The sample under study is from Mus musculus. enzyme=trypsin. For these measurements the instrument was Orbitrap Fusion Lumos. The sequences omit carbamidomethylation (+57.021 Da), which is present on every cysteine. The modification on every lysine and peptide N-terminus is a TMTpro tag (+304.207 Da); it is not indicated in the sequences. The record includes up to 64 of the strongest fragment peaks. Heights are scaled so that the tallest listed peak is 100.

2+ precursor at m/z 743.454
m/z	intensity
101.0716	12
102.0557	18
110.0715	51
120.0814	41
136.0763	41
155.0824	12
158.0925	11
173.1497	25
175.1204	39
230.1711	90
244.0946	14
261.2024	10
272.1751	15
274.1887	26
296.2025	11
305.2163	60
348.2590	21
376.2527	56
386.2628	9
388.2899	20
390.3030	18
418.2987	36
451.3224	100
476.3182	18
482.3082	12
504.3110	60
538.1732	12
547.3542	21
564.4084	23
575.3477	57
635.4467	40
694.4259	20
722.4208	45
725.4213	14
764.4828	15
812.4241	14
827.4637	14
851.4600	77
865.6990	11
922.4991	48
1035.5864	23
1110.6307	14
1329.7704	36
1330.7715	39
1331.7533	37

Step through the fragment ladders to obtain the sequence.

The precursor appears at m/z 743.454 with charge 2+; its neutral mass is 1484.893 Da.

Stepping through the y ions from the C-terminus, beginning from water plus a proton (19.018):
y1 451.3224: +432.3046 = K(+304.21)
y2 564.4084: +113.0860 = L/I
y3 635.4467: +71.0383 = A
y4 764.4828: +129.0361 = E
y(n) 1110.6307: +346.1479 = an open gap
Subtracting the last y ion from MH+: 375.27 = A with the terminal +304.21

b series, reading in from the N-terminus, initial value a proton (1.007):
b1 376.2527: +375.2454 = A with the terminal +304.21
b2 504.3110: +128.0583 = Q
b3 575.3477: +71.0367 = A
b4 722.4208: +147.0731 = F
b5 851.4600: +129.0392 = E
b6 922.4991: +71.0391 = A
b7 1035.5864: +113.0873 = L/I
Mass difference, last b ion to MH+ minus H2O: 432.30 = K(+304.21)

With a calculated mass of 1484.885 Da, AQAFEAIK is the matched peptide. The mass differences alone cannot distinguish L from I.

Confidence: high
Peak assignments:
mz,ion
451.3224,y1
564.4084,y2
635.4467,y3
764.4828,y4
1110.6307,y7
376.2527,b1
504.3110,b2
575.3477,b3
722.4208,b4
851.4600,b5
922.4991,b6
1035.5864,b7
348.2590,a1
476.3182,a2
547.3542,a3
694.4259,a4
101.0716,imm Q
102.0557,imm E
120.0814,imm F
305.2163,whole tag